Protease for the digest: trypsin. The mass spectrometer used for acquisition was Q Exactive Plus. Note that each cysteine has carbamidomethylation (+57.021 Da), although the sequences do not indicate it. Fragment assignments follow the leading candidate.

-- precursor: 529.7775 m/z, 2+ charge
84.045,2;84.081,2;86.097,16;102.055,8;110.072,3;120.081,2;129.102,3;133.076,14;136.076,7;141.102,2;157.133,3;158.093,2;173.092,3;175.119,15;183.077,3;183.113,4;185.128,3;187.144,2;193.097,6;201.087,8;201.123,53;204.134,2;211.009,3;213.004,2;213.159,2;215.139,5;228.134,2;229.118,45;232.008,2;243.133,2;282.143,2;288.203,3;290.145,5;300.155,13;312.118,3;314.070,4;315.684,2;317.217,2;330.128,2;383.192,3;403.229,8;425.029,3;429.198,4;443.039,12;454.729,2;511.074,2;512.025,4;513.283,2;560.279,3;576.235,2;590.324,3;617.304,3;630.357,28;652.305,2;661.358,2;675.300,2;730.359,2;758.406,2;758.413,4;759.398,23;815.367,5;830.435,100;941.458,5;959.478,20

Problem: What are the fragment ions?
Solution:
mz,ion
175.119,y1+ +R
290.145,y2+ +D
403.229,y3+ +I
630.357,y5+ +VQ
315.684,y5++
759.398,y6+ +E
830.435,y7+ +A
959.478,y8+ +E
229.118,b2+ +VE
300.155,b3+ +A
429.198,b4+ +E
158.093,y1-NH3+
513.283,y4-H2O+
282.143,b3-H2O+
201.123,a2+
173.092,int EA-CO
183.077,int EA-H2O
201.087,int EA
228.134,int VQ
312.118,int EAE-H2O
330.128,int EAE
84.045,imm E-H2O
86.097,imm L/I
102.055,imm E

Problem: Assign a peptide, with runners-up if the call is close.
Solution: VEAEVQIDR
Estimated confidence: almost certain, 99%

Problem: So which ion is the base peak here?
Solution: The peak at m/z 830.435 is y7+: the last 7 residues (AEVQIDR), charge 1+.

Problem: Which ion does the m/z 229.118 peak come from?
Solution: The peak at m/z 229.118 is the ion b2+, which here means the first 2 residues (VE), charge 1+.